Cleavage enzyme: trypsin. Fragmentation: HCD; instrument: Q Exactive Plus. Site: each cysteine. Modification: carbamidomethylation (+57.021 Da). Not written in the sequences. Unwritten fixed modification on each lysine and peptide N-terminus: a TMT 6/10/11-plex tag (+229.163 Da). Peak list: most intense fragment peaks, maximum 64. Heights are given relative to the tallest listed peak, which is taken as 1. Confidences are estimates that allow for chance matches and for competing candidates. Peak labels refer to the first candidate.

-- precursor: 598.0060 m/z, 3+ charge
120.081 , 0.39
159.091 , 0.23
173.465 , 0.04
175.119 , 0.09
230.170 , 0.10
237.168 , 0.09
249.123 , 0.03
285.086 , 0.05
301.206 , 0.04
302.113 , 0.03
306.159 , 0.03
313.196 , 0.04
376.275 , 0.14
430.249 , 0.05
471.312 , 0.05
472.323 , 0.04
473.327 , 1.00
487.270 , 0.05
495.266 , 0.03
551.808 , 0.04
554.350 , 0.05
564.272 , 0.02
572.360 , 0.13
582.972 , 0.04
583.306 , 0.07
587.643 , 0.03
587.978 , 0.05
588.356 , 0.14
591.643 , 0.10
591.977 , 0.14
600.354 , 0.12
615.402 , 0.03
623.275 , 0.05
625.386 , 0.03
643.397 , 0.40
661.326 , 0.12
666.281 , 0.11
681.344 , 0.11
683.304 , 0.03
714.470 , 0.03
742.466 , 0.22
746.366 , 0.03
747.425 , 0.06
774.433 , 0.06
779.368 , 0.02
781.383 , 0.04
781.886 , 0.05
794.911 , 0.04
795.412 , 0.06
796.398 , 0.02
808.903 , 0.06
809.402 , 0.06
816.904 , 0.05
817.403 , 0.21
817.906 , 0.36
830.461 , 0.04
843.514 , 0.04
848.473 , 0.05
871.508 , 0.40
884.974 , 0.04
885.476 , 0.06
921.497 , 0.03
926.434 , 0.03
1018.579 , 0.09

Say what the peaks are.
376.275	y1
473.327	y2
237.168	y2++
588.356	y3
774.433	y4
921.497	y5
301.206	b1
471.312	b3
572.360	b4
643.397	b5
742.466	b6
871.508	b7
1018.579	b8
554.350	b4-H2O
625.386	b5-H2O
615.402	a5
714.470	a6
843.514	a7
302.113	int(WD)
120.081	immonium F
159.091	immonium W
230.170	tag ion

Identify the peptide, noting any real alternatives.
1) AGLTAVEFWDPK, very strong

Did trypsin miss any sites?
The peptide contains none.